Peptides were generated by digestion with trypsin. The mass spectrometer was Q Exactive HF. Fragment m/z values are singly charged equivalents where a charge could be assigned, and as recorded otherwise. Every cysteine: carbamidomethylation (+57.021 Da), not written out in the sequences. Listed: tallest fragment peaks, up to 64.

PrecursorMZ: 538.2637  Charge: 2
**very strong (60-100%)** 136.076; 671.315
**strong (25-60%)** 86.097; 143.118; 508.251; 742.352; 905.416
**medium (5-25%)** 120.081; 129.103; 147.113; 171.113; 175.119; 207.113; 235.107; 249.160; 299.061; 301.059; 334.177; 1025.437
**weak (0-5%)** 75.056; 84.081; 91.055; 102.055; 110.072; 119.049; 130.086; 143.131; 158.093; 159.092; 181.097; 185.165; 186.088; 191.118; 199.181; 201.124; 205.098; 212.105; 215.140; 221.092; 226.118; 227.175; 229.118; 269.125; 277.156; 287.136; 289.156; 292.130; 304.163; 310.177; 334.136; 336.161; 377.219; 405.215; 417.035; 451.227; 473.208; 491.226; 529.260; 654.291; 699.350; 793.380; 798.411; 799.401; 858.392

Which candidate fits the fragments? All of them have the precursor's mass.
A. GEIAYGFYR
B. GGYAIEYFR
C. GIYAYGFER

Candidate C: GIYAYGFER. Matched ions (b and y): 1 for A, 2 for B and 11 for C.

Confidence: 0.99
Peak assignments:
| m/z | ion |
|---|---|
| 136.08 | immonium Y |
| 671.32 | y5 |
| 742.35 | y6 |
| 905.42 | y7 |
| 143.12 | a2 |
| 508.25 | y4 |
| 86.10 | immonium L/I |
| 207.11 | YA-28 internal |
| 175.12 | y1 |
| 334.18 | b3 |
| 235.11 | YA internal |
| 171.11 | b2 |
| 120.08 | immonium F |
| 249.16 | IY-28 internal |
| 451.23 | y3 |
| 277.16 | IY internal |
| 292.13 | AYG internal |
| 529.26 | parent-18^2+ |
| 654.29 | y5-17 |
| 405.22 | b4 |
| 336.16 | y5^2+ |
| 287.14 | y2-17 |
| 102.06 | immonium E |
| 221.09 | YG internal |
| 158.09 | y1-17 |
| 304.16 | y2 |
| 205.10 | GF internal |
| 491.23 | y4-17 |
| 377.22 | a4 |